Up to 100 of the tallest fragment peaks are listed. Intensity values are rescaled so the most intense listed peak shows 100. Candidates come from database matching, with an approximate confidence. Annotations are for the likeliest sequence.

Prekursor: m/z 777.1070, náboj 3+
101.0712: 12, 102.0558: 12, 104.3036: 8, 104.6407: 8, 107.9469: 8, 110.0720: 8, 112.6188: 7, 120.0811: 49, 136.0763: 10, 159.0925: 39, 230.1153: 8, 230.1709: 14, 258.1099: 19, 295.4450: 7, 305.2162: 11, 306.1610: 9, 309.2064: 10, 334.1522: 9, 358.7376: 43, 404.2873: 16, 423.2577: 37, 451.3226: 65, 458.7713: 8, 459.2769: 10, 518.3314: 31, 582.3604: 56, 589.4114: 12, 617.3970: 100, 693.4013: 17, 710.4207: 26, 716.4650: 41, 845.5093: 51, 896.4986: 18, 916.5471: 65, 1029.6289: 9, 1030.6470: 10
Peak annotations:
mz,ion
101.0712,Q immonium
102.0558,E immonium
120.0811,F immonium
159.0925,W immonium
230.1153,QE-CO internal
258.1099,QE internal
305.2162,cleaved tag
404.2873,b1
451.3226,y1
518.3314,b2
582.3604,y2
617.3970,b3
693.4013,y3-NH3
710.4207,y3
716.4650,b4
845.5093,b5
896.4986,y4
916.5471,b6
1029.6289,b7
Top hit: [TMTpro]-VNVVEALQEFWQMK[TMTpro]
Conf.: almost certain, 99%
Molecular formula: C95[13C]14H171N21[15N]4O28S
Calculated monoisotopic mass: 2328.2797 Da
Share of listed intensity explained: 75%
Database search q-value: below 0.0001
Taxon: Mus musculus
Measured neutral mass: 2328.299 Da

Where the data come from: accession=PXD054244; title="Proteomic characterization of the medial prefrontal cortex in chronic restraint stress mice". Material from Mus musculus was analysed. Sample conditions: material: medial prefrontal cortex. The protein sample was treated with trypsin for digestion. Instrument of acquisition: Orbitrap Fusion Lumos.